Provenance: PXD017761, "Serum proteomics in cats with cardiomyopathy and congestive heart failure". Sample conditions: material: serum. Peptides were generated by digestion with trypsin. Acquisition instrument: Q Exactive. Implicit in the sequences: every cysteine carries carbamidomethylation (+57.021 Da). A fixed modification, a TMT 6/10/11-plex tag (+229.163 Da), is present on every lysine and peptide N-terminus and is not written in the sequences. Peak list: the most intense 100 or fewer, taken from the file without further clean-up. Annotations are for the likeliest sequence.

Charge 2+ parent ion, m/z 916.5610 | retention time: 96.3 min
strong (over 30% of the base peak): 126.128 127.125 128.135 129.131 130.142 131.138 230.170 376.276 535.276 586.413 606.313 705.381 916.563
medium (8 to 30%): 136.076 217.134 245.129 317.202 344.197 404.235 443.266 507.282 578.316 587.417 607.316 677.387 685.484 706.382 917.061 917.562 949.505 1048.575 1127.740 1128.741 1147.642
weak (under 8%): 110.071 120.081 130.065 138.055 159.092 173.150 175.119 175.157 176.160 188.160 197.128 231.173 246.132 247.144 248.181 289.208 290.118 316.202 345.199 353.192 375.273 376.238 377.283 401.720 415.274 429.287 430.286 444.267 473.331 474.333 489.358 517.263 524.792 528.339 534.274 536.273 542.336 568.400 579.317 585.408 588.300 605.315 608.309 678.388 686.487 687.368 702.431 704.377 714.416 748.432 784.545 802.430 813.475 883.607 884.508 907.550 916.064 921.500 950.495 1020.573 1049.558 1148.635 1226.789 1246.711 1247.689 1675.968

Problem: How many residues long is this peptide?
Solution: 13 residues.

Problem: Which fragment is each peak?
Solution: imm(F) = 120.081; reporter ion = 126.128; reporter ion = 127.125; reporter ion = 128.135; reporter ion = 129.131; reporter ion = 130.142; reporter ion = 131.138; int VP = 197.128; int PF-CO = 217.134; tag ion = 230.170; tag ion 13C = 231.173; int PF = 245.129; int PF 13C = 246.132; int FV = 247.144; a1 = 289.208; int SMA = 290.118; b1 = 317.202; int VPF = 344.197; int VPF 13C = 345.199; a2 = 376.238; y1 = 376.276; y1 13C = 377.283; b2 = 404.235; int VPFV = 443.266; int VPFV 13C = 444.267; y2 = 489.358; a3 = 507.282; b3-H2O = 517.263; b3 = 535.276; int PFVVV = 542.336; y3-H2O = 568.400; a4 = 578.316; a4 13C = 579.317; y3 = 586.413; y3 13C = 587.417; b4-H2O = 588.300; b4 = 606.313; b4 13C = 607.316; a5 = 677.387; a5 13C = 678.388; y4 = 685.484; y4 13C = 686.487; b5-H2O = 687.368; b5 = 705.381; b5 13C = 706.382; y5 = 784.545; b6 = 802.430; y6 = 883.607; precursor-H2O 2+ = 907.550; precursor 2+ = 916.563; precursor 2+ 13C = 917.061; precursor 2+ 13C2 = 917.562; b7 = 949.505; a8 = 1020.573; b8 = 1048.575; y8 = 1127.740; y8 13C = 1128.741; b9 = 1147.642; b10 = 1246.711

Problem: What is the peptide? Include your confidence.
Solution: SSMAVPFVVVPLK
Confidence: secure

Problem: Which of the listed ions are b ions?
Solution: b1, b2, b3, b4, b5, b6, b7, b8, b9 and b10.

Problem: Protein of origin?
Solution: Complement C3 (C3, A0ABI8ASK7), residues 893 to 905.

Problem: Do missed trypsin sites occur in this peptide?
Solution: None present.

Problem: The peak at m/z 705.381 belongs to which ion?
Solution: The ion b5 gives the peak at m/z 705.381; it corresponds to the first 5 residues (SSMAV), charge 1+.